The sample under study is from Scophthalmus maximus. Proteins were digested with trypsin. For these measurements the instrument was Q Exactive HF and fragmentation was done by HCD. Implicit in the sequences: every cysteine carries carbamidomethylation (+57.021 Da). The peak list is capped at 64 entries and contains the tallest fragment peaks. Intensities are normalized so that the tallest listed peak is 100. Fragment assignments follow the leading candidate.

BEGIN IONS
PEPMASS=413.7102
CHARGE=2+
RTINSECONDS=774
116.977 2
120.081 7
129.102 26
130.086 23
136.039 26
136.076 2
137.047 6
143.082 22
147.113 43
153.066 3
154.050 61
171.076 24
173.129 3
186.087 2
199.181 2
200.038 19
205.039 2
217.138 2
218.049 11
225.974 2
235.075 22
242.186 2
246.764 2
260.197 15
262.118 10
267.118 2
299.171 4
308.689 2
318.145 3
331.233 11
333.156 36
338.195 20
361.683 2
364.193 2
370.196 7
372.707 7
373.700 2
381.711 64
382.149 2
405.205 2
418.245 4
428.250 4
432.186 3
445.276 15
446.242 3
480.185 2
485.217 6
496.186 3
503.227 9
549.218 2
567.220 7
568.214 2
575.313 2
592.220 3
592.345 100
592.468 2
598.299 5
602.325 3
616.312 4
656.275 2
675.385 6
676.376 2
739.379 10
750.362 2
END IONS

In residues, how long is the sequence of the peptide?
A total of 7 residues.

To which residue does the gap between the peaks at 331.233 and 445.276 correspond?
The residue mass of asparagine (N) is 114.043, which matches the gap of 114.043.

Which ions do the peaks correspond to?
| m/z | ion |
|---|---|
| 120.081 | imm. F |
| 129.102 | y1-18 |
| 130.086 | y1-17 |
| 147.113 | y1 |
| 171.076 | b2-64 |
| 235.075 | b2 |
| 242.186 | y2-18 |
| 260.197 | y2 |
| 299.171 | int(NAL) |
| 318.145 | b3-64 |
| 331.233 | y3 |
| 333.156 | int(FNA) |
| 338.195 | y6-64^2 |
| 361.683 | y6-17^2 |
| 370.196 | y6^2 |
| 381.711 | parent-64^2 |
| 382.149 | b3 |
| 428.250 | y4-17 |
| 432.186 | b4-64 |
| 445.276 | y4 |
| 446.242 | int(FNAL) |
| 496.186 | b4 |
| 503.227 | b5-64 |
| 549.218 | b5-18 |
| 567.220 | b5 |
| 575.313 | y5-17 |
| 592.345 | y5 |
| 616.312 | b6-64 |
| 675.385 | y6-64 |
| 739.379 | y6 |

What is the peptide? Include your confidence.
{"SM[Oxidation]FNALK": 0.99}

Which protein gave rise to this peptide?
lysophospholipase (F2P81_010505, A0A6A4T323), residues 26 to 32 (shared; other genes: 2).